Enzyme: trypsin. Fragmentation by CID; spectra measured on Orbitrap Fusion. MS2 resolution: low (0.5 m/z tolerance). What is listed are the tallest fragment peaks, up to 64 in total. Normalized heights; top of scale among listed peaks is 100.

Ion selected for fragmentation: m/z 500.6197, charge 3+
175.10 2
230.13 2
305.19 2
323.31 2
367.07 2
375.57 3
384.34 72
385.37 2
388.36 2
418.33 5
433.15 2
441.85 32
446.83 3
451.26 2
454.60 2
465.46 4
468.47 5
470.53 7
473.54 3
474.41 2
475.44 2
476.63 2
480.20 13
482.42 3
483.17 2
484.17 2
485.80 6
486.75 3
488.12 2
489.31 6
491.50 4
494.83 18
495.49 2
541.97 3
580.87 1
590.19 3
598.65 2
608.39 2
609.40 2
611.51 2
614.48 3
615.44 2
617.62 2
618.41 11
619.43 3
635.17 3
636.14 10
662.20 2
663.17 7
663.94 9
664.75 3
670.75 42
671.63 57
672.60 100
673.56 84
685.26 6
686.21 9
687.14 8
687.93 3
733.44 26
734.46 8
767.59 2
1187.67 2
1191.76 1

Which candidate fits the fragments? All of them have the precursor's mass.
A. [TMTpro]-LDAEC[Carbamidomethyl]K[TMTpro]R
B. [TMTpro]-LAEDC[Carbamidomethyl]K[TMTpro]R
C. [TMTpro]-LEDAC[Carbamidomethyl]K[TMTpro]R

[TMTpro]-LAEDC[Carbamidomethyl]K[TMTpro]R, labeled B. Count of matched b and y ions: 8 for A, 10 for B and 8 for C.

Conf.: firm
Matched peaks: y3++ 384.34, y4++ 441.85, b4 733.44, precursor-H2O+++ 494.83, b3 618.41, b4 iso1 734.46, b2 489.31, b1 418.33, b3 iso1 619.43, y6++ 541.97